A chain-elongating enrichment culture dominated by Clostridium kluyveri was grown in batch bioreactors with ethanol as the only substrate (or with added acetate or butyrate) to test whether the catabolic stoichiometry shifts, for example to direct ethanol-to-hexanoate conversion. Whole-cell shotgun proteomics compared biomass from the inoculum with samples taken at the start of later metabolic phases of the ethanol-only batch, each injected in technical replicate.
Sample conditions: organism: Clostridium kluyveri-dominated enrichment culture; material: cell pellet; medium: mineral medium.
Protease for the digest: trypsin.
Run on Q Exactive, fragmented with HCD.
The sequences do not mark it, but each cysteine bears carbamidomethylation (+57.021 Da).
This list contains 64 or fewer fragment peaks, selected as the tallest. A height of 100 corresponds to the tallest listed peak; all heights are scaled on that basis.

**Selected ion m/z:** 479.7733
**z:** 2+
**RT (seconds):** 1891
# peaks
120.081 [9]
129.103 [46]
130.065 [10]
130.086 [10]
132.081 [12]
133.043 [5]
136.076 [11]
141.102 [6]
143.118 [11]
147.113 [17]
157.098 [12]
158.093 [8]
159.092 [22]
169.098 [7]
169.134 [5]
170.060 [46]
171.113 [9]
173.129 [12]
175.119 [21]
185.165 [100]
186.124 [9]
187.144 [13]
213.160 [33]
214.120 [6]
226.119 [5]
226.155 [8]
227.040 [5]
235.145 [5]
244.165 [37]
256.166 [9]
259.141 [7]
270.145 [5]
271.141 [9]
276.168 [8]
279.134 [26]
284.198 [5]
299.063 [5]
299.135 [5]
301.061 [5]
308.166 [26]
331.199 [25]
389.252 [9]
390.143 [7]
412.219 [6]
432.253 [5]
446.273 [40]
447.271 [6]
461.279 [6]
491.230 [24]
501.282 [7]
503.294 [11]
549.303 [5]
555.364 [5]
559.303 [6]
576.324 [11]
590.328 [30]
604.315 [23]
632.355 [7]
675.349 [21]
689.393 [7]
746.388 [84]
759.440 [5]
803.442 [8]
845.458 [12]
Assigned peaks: 185.165 is a2, 746.388 is y7, 129.103 is y1-18, 244.165 is y2, 213.160 is b2, 331.199 is y3, 491.230 is y4, 604.315 is y5, 675.349 is y6, 147.113 is y1, 845.458 is y8, 130.086 is y1-17, 256.166 is int(AAI), 226.155 is y2-18, 284.198 is b3, 133.043 is imm C(cam)
Candidate peptides:
* IVAAICSPK	99%
Mods: only the fixed ones
Monoisotopic mass: 957.5317 Da
Precursor mass error: +0.3 ppm
Intensity explained: 47%
Backbone bonds with an ion: 8 of 8
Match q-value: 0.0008
Neutral mass: 957.532 Da
Residues whose order the peaks leave open: none